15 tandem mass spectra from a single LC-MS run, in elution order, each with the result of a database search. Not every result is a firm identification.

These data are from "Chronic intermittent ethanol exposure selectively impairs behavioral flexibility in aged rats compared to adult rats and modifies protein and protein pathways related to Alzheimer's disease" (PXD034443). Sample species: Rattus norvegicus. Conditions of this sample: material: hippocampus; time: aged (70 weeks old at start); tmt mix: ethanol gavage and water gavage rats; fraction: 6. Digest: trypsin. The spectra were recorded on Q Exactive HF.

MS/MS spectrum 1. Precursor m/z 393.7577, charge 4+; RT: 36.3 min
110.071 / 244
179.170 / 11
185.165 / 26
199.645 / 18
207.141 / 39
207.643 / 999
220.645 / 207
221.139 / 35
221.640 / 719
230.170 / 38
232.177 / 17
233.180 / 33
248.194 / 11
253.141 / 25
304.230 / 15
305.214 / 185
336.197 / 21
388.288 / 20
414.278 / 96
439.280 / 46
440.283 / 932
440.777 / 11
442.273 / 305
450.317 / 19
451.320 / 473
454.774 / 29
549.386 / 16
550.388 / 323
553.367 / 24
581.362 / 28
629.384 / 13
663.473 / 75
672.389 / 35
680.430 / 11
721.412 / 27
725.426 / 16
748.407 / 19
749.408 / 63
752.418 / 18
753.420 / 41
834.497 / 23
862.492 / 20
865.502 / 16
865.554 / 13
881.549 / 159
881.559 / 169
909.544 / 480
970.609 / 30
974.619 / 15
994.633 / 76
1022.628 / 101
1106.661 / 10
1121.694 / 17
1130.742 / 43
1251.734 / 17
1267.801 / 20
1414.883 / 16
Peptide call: [+304.2071]-RELLALVK[+304.2071], carrying a sodium ion in place of a proton (+21.982 Da) at an undetermined site
Probability correct: 90%
Matched peaks:
305.214	whole tag
451.320	y1
550.388	y2
663.473	y3
725.426	b3
881.549	a5
909.544	b5
994.633	a6
1022.628	b6
1121.694	b7

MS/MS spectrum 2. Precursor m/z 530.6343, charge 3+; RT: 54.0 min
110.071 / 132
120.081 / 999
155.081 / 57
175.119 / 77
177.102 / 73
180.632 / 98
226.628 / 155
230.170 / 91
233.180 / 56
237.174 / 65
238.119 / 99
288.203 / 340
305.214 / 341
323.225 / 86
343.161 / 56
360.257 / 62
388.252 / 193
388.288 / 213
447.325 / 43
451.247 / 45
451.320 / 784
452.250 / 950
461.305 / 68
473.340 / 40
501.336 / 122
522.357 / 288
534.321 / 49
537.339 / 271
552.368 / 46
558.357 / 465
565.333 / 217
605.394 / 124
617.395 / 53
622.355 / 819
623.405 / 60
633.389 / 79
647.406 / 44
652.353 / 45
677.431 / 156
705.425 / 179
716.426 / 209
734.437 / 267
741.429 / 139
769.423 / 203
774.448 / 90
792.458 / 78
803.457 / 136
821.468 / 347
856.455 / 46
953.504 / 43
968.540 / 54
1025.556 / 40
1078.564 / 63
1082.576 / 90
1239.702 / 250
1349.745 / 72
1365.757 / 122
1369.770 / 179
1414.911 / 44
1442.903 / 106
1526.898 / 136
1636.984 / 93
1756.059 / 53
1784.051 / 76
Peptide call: [+304.2071]-M[+15.9949]IGFSE[-18.0106]TAK[+304.2071]
Probability correct: 45%
Also possible: [+304.2071]-M[+15.9949]IGFSET[-18.0106]AK[+304.2071], 40%
The peaks do not settle the modification site.
Matched peaks (best match):
120.081	Imm-F
305.214	whole tag
451.320	y1
452.250	b1
501.336	b2-64
522.357	y2
537.339	a2
558.357	b3-64
565.333	b2
605.394	y3-18
622.355	b3
623.405	y3
705.425	b4-64
716.426	y4-18
734.437	y4
741.429	a4
769.423	b4
792.458	b5-64
803.457	y5-18
821.468	y5
856.455	b5
968.540	y6
1025.556	y7

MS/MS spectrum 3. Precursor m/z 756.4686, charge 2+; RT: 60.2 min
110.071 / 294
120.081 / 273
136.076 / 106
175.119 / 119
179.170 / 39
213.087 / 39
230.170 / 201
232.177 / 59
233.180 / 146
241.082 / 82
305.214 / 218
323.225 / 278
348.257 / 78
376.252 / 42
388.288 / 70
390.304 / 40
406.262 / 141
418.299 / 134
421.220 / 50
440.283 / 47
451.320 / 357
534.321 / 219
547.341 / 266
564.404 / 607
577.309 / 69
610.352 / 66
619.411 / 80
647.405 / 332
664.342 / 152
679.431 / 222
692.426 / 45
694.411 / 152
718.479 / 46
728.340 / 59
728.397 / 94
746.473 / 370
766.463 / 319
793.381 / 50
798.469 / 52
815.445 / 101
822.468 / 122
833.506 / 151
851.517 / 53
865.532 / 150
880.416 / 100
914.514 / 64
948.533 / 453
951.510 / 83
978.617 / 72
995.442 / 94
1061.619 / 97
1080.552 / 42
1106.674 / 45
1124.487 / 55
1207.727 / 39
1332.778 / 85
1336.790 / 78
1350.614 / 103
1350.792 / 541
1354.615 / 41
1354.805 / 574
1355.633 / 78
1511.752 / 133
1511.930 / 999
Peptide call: [+304.2071]-TQLVSN[+0.9840]LK[+304.2071]
Probability correct: 99%
Precursor mass error: +0.7 ppm
Intensity explained: 47%
Order not fixed by the main ion series: none
Matched peaks:
305.214	whole tag
406.262	b1
451.320	y1
534.321	b2
564.404	y2
619.411	a3
647.405	b3
679.431	y3
718.479	a4
746.473	b4
766.463	y4
833.506	b5
865.532	y5
948.533	b6
978.617	y6
1061.619	b7
1106.674	y7
1511.930	precursor

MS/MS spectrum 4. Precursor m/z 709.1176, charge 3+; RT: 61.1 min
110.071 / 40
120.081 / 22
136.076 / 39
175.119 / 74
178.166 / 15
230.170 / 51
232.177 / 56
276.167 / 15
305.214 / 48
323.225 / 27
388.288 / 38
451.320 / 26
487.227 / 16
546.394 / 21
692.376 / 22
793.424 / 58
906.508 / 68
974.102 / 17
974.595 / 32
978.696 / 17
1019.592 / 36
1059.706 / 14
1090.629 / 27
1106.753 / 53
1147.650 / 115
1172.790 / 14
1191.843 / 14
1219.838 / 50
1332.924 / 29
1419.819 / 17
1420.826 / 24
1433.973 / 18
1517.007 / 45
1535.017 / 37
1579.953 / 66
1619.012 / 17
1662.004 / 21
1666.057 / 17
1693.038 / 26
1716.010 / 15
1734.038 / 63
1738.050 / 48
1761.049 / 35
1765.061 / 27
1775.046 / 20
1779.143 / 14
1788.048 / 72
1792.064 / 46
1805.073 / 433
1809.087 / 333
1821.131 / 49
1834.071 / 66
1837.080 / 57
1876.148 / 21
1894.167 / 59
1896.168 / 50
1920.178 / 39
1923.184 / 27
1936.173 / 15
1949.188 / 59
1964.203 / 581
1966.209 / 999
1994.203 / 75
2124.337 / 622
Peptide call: K[+304.2071]LK[+304.2071]GAILTTMLATR
Probability correct: 80%
Also possible: [+304.2071]-KLK[+304.2071]GAILTTMLATR, 20%
The peaks do not settle the modification site.
Matched peaks (best match):
175.119	y1
276.167	y2
305.214	whole tag
546.394	b2
692.376	y6
793.424	y7
906.508	y8
978.696	b3
1019.592	y9
1090.629	y10
1106.753	b5
1147.650	y11
1191.843	a6
1219.838	b6
1332.924	b7
1433.973	b8
1517.007	b9-18
1535.017	b9
1579.953	y12
1666.057	b10
1693.038	y13
1779.143	b11

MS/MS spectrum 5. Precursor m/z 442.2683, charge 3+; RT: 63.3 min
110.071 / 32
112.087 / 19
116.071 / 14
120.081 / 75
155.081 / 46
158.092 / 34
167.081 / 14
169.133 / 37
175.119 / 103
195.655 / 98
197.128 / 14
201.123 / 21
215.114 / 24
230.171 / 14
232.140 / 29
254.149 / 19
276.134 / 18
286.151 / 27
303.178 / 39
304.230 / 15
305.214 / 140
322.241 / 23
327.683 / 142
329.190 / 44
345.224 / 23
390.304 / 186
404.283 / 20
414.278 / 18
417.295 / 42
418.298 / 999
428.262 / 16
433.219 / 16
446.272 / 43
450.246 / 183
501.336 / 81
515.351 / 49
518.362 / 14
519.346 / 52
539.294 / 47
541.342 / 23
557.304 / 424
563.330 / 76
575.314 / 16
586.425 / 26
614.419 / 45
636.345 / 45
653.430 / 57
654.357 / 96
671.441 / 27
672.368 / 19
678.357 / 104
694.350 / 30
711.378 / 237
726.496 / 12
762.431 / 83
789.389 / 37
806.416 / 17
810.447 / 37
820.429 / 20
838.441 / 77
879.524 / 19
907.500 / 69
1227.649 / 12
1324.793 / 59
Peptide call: [+304.2071]-IPVGPE[-18.0106]TLGR
Probability correct: 85%
Precursor mass error: -0.3 ppm
Intensity explained: 70%
Order not fixed by the main ion series: none
Matched peaks:
112.087	Imm-R-17
155.081	int. GP
158.092	y1-17
169.133	int. PV-28
175.119	y1
197.128	int. PV
215.114	y2-17
232.140	y2
254.149	int. PVG
305.214	whole tag
327.683	y6^2+
345.224	y3
390.304	a1
418.298	b1
428.262	y4-18
446.272	y4
515.351	b2
539.294	y5-18
557.304	y5
586.425	a3
614.419	b3
636.345	y6-18
653.430	b4-18
654.357	y6
671.441	b4
694.350	y7-17
711.378	y7
810.447	y8
879.524	b6
907.500	y9
1324.793	precursor

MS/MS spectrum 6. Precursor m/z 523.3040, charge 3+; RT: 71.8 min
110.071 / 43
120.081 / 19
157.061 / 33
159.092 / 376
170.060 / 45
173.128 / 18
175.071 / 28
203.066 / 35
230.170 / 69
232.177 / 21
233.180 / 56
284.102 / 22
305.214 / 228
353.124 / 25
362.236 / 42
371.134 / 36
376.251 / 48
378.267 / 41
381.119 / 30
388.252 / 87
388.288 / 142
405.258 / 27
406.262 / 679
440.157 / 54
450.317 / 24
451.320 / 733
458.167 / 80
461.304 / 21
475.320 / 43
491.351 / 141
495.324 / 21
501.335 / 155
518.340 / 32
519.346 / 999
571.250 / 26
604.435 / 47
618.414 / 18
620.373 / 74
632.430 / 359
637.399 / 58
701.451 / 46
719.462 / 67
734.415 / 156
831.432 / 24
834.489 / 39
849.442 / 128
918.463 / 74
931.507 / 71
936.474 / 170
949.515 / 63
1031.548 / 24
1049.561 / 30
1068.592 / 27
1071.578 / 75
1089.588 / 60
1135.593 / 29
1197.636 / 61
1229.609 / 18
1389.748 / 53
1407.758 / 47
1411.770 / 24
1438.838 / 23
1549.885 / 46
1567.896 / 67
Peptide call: [+304.2071]-TILSDD[-18.0106]WK[+304.2071]
Probability correct: 90%
Precursor mass error: -0.1 ppm
Intensity explained: 75%
Order not fixed by the main ion series: none
Matched peaks:
159.092	Imm-W
175.071	int. SD-28
203.066	int. SD
284.102	int. D[-18.0106]W
305.214	whole tag
378.267	a1
406.262	b1
451.320	y1
491.351	a2
501.335	b2-18
519.346	b2
604.435	a3
620.373	y2-17
632.430	b3
637.399	y2
701.451	b4-18
719.462	b4
734.415	y3
831.432	y4-18
834.489	b5
849.442	y4
918.463	y5-18
931.507	b6
936.474	y5
1031.548	y6-18
1049.561	y6
1567.896	precursor

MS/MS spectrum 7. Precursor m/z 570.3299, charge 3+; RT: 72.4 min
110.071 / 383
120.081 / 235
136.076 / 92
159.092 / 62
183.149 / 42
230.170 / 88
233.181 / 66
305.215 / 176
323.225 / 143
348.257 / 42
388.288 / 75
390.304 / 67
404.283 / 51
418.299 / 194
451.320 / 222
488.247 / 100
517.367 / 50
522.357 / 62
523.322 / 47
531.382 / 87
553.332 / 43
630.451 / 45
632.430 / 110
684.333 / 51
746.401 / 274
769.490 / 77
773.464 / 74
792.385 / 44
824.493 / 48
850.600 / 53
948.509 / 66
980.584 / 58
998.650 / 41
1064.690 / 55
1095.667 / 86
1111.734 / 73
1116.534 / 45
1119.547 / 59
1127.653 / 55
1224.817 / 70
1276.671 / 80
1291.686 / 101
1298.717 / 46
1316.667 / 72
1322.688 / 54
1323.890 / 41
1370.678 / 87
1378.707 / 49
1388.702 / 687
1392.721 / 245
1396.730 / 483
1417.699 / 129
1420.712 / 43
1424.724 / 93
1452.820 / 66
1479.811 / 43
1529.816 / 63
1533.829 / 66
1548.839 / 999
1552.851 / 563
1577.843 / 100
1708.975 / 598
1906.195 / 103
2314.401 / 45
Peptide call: [+304.2071]-IITEGFEAAK[+304.2071] with a sodium ion in place of a proton (+21.982 Da) (unlocalised)
Probability correct: 40%
Matched peaks:
120.081	Imm-F
305.215	whole tag
390.304	a1
418.299	b1
451.320	y1
522.357	y2
531.382	b2
632.430	b3
948.509	y6
1291.686	y9
1708.975	precursor

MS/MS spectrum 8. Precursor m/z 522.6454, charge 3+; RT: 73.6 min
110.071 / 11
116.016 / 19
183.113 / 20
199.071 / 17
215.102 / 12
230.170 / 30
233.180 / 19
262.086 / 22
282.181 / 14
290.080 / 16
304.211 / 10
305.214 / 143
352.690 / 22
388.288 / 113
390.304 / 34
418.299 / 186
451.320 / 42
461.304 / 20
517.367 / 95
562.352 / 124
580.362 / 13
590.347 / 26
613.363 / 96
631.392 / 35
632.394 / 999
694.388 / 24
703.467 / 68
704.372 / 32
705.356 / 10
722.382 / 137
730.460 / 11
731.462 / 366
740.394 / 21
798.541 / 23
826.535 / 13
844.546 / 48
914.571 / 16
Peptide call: [+304.2071]-LVDVIC[+57.0215]E[-18.0106]K[+304.2071]
Probability correct: 90%
Precursor mass error: -0.0 ppm
Intensity explained: 80%
Order not fixed by the main ion series: none
Matched peaks:
215.102	int. VD
305.214	whole tag
352.690	y3-18^2+
390.304	a1
418.299	b1
451.320	y1
517.367	b2
562.352	y2
632.394	b3
703.467	a4
704.372	y3-18
705.356	y3-17
722.382	y3
731.462	b4
826.535	b5-18
844.546	b5

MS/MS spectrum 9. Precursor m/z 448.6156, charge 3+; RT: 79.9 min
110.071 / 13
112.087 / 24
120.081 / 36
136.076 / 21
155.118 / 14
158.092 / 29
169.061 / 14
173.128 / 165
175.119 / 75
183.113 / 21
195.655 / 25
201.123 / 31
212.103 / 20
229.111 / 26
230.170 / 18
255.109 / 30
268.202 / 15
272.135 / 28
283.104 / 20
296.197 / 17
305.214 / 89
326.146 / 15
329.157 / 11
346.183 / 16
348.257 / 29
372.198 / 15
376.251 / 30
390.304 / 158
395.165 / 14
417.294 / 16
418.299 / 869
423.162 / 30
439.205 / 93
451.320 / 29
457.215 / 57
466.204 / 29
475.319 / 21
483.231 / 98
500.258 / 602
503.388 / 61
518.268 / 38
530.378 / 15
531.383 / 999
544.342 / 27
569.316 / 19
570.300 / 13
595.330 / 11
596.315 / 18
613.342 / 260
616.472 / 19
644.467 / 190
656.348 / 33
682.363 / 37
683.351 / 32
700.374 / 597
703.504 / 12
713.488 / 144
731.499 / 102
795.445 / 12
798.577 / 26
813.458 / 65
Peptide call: [+304.2071]-ILISLAT[-18.0106]GNR
Probability correct: 90%
Precursor mass error: -0.6 ppm
Intensity explained: 87%
Order not fixed by the main ion series: A6-T7, G8-N9
Matched peaks:
112.087	Imm-R-17
158.092	y1-17
173.128	int. IS-28
175.119	y1
183.113	int. IS-18
201.123	int. IS
212.103	int. AT[-18.0106]G
255.109	int. T[-18.0106]GN
272.135	y2-17
305.214	whole tag
326.146	int. AT[-18.0106]GN
329.157	y3-17
346.183	y3
390.304	a1
418.299	b1
483.231	y5-17
500.258	y5
503.388	a2
531.383	b2
595.330	y6-18
596.315	y6-17
613.342	y6
616.472	a3
644.467	b3
682.363	y7-18
683.351	y7-17
700.374	y7
703.504	a4
713.488	b4-18
731.499	b4
795.445	y8-18
813.458	y8

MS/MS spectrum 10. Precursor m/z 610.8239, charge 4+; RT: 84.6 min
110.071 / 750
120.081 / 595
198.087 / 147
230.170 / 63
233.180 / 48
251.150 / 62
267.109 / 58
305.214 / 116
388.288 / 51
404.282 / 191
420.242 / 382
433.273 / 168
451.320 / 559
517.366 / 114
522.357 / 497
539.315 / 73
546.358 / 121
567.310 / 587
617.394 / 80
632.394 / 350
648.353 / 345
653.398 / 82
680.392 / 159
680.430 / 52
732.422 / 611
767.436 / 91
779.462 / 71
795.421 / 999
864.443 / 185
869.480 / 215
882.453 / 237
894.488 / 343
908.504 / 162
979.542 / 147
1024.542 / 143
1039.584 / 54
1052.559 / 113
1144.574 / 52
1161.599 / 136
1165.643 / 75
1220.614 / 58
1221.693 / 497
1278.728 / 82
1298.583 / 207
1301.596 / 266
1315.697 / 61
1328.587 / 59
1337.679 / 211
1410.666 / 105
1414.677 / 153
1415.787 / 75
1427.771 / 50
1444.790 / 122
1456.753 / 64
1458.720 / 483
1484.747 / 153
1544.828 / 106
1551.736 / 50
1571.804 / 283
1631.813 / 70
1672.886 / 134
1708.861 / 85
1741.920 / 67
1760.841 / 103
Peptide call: [+304.2071]-QLADHLGFEFFEASAK[+304.2071], carrying a sodium ion in place of a proton (+21.982 Da) at an undetermined site
Probability correct: 90%
Matched peaks:
110.071	Imm-H
120.081	Imm-F
305.214	whole tag
433.273	b1
451.320	y1
522.357	y2
546.358	b2
617.394	b3
680.430	y4
732.422	b4
869.480	b5
1039.584	b7
1337.679	b9
1456.753	a10
1458.720	y10
1484.747	b10
1571.804	y11
1631.813	b11
1708.861	y12

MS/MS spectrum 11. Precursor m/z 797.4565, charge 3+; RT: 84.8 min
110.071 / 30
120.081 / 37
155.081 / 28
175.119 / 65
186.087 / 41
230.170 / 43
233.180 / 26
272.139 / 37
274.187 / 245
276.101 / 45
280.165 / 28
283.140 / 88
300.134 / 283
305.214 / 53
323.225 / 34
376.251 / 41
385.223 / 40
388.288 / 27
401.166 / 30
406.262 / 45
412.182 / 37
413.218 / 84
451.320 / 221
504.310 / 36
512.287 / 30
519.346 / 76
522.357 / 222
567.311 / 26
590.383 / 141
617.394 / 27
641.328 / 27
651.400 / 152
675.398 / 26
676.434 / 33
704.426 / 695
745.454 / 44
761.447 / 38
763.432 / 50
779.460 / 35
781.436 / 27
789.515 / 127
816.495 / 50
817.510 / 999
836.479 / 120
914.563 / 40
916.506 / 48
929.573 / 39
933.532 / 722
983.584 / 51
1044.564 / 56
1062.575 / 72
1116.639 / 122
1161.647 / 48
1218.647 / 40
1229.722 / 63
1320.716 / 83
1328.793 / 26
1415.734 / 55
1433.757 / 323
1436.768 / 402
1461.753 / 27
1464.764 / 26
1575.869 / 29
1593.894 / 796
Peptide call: [+304.2071]-TLANLPW[+15.9949]IVEPGQEAK[+304.2071]
Probability correct: 75%
Matched peaks:
155.081	int. PG
186.087	int. AN
272.139	int. PW[+15.9949]-28
283.140	int. PGQ
300.134	int. PW[+15.9949]
305.214	whole tag
406.262	b1
412.182	int. EPGQ
413.218	int. LPW[+15.9949]
451.320	y1
512.287	int. PW[+15.9949]IV
519.346	b2
522.357	y2
590.383	b3
641.328	int. PW[+15.9949]IVE
651.400	y3
676.434	a4
704.426	b4
761.447	y4-18
779.460	y4
789.515	a5
817.510	b5
836.479	y5
914.563	b6
916.506	y6-17
933.532	y6
1044.564	y7-18
1062.575	y7
1116.639	b7
1161.647	y8
1229.722	b8
1328.793	b9
1593.894	b12-18

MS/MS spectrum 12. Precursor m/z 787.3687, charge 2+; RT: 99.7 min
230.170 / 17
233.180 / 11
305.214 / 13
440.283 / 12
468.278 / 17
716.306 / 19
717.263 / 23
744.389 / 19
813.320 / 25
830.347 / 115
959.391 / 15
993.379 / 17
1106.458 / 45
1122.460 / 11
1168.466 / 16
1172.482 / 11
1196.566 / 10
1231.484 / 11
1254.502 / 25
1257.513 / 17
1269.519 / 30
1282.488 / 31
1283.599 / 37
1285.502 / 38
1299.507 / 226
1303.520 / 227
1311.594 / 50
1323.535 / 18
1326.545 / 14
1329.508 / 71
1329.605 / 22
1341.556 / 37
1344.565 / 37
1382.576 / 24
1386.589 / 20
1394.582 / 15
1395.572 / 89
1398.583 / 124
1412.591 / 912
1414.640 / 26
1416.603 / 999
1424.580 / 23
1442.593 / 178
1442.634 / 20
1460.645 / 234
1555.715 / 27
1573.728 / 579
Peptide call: none found

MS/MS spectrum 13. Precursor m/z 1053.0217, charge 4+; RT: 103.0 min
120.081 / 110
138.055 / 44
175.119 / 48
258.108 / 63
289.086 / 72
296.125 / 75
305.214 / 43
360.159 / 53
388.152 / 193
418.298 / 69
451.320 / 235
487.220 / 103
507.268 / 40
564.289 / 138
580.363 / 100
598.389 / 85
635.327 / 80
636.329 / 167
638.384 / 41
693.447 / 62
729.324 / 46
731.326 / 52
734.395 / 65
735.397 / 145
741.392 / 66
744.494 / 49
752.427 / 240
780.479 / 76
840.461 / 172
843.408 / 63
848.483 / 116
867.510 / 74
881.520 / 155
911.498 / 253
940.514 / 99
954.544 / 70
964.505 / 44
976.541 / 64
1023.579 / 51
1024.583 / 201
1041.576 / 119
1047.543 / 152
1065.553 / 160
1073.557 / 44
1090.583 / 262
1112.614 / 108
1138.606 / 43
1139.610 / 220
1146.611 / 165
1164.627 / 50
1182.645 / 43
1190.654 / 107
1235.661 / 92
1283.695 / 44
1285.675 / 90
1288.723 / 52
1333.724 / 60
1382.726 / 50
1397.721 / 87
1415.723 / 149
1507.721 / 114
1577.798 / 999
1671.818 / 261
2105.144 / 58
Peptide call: [+304.2071]-NVILTSGC[+57.0215]IIGAC[+57.0215]C[+57.0215]SLNTFEAIPENTVIYGADC[+57.0215]LR selected as M+3
Probability correct: 30%
Also possible: [+304.2071]-NVILTSGC[+57.0215]IIGAC[+57.0215]C[+57.0215]SLN[+0.9840]TFEAIPENTVIYGADC[+57.0215]LR selected as M+2, 30%; [+304.2071]-MTDC[+57.0215]NSWRQQGC[+57.0215]HLSMLYAIREAATNNLMK[+304.2071] selected as M+1, 15%
Matched peaks (best match):
120.081	Imm-F
175.119	y1
305.214	whole tag
744.494	b4
1507.721	y13

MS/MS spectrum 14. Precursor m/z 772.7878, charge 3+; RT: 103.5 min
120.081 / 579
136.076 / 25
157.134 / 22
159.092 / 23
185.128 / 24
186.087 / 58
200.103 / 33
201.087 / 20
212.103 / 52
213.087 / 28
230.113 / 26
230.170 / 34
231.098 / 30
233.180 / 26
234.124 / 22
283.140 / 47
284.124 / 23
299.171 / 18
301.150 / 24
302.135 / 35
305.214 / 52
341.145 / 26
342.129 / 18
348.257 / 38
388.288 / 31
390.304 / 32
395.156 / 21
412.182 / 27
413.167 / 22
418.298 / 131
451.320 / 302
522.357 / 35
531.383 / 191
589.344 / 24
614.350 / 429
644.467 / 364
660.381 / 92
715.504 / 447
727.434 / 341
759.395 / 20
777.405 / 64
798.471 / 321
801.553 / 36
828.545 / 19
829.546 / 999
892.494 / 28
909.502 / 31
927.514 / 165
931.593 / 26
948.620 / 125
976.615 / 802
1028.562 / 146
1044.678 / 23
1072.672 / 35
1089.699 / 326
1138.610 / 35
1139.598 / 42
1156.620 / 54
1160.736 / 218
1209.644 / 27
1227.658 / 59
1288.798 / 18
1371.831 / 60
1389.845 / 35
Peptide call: [+304.2071]-ILLANFLAQTEALM[+31.9898]K[+304.2071]
Probability correct: 90%
Precursor mass error: -0.2 ppm
Intensity explained: 91%
Order not fixed by the main ion series: none
Matched peaks:
120.081	Imm-F
157.134	int. LA-28
185.128	int. LA
186.087	int. AN
200.103	int. AQ
201.087	int. EA
212.103	int. QT-18
213.087	int. TE-18
230.113	int. QT
231.098	int. TE
283.140	int. AQT-18
284.124	int. TEA-18
299.171	int. LAN
301.150	int. AQT
302.135	int. TEA
305.214	whole tag
390.304	a1
418.298	b1
451.320	y1
531.383	b2
614.350	y2
644.467	b3
715.504	b4
727.434	y3
798.471	y4
801.553	a5
829.546	b5
909.502	y5-18
927.514	y5
948.620	a6
976.615	b6
1028.562	y6
1072.672	b7-17
1089.699	b7
1138.610	y7-18
1139.598	y7-17
1156.620	y7
1160.736	b8
1209.644	y8-18
1227.658	y8
1288.798	b9
1371.831	b10-18
1389.845	b10

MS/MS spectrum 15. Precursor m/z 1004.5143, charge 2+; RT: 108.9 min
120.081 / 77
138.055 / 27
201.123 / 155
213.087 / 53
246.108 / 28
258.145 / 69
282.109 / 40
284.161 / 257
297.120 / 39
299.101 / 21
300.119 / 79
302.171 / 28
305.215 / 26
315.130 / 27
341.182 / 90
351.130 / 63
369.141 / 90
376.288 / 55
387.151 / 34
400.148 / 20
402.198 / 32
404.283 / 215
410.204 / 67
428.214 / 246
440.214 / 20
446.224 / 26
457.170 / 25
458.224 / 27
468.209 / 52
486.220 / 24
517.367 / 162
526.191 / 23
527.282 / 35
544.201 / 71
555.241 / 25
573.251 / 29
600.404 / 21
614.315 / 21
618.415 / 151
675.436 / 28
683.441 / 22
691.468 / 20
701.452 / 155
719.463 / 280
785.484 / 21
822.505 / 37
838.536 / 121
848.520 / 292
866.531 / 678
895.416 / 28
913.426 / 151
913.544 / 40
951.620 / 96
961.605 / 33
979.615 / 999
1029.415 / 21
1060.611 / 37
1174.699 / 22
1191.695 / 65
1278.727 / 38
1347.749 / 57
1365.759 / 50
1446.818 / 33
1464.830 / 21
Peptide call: [+304.2071]-VLTTFLPDSSVSGTS[+79.9663]L
Probability correct: 98%
Precursor mass error: +0.1 ppm
Intensity explained: 73%
Order not fixed by the main ion series: P7-D8, S15-L16
Matched peaks:
120.081	Imm-F
201.123	y2-98
213.087	int. PD
246.108	int. SGT
282.109	int. PDS-18
299.101	y2
300.119	int. PDS
302.171	y3-98
305.215	whole tag
376.288	a1
387.151	int. PDSS
400.148	y3
404.283	b1
446.224	y5-98
457.170	y4
486.220	int. PDSSV
517.367	b2
526.191	y5-18
544.201	y5
573.251	int. PDSSVS
600.404	b3-18
618.415	b3
691.468	a4
701.452	b4-18
719.463	b4
838.536	a5
848.520	b5-18
866.531	b5
951.620	a6
961.605	b6-18
979.615	b6
1029.415	y10
1191.695	b8
1278.727	b9
1347.749	b10-18
1365.759	b10
1446.818	b11-18
1464.830	b11